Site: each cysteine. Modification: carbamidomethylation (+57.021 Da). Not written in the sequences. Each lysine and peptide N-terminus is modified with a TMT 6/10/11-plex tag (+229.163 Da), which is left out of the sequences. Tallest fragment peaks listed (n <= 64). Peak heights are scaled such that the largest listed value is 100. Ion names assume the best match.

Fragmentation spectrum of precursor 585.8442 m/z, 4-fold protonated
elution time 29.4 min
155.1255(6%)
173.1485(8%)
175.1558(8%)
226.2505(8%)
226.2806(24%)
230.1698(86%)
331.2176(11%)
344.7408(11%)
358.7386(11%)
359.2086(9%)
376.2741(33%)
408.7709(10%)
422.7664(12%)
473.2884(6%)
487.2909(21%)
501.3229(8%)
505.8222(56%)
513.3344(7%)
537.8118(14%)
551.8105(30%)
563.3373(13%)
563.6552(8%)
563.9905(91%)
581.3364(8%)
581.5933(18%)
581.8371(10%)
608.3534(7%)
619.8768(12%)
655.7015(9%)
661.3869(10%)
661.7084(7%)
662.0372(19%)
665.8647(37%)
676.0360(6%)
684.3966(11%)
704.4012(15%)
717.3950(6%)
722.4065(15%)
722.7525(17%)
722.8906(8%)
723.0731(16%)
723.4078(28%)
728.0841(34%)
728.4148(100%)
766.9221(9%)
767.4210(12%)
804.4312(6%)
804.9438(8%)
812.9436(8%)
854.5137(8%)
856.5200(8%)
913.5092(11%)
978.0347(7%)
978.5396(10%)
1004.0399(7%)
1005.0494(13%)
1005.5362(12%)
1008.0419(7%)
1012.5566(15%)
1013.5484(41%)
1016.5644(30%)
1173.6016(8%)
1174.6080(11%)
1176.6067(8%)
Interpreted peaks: 376.2741 (y1 +K), 505.8222 (y4++ +NYK), 563.3373 (y5++ +D), 619.8768 (y6++ +I), 684.3966 (y7++ +E), 812.9436 (y9++ +QE), 661.3869 (y10+++ +K), 359.2086 (b1 +E), 358.7386 (b2++ +K), 422.7664 (b3++ +Q), 487.2909 (b4++ +E), 551.8105 (b5++ +E), 608.3534 (b6++ +I), 665.8647 (b7++ +D), 722.8906 (b8++ +N), 804.4312 (b9++ +Y), 655.7015 (b10+++ +K), 331.2176 (a1), 581.3364 (parent-H2O++++), 581.5933 (parent-NH3++++), 230.1698 (tag ion)
Possible identities:
1. EKQEEIDNYKK	99%
Modifications: only the fixed ones
Error: -1.3 ppm
Share of listed intensity explained: 37%
From protein: ELKS/Rab6-interacting/CAST family member 1 (ERC1, Q8IUD2)
Taxon: Homo sapiens
Observed mass: 2339.348 Da
Order not fixed by the main ion series: none

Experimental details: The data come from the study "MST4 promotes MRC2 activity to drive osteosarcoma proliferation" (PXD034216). The sample was prepared from Homo sapiens. The study examines how the kinase MST4 drives osteosarcoma cell proliferation. SaOS-2 osteosarcoma cells overexpressing MST4 were compared with empty-vector control cells (three dish replicates each) by TMT-labelled quantitative proteomics, with follow-up PRM validation and siRNA knockdown of candidate proteins. Protein cleavage by trypsin. Fragment spectra were generated by HCD and measured on Orbitrap Fusion.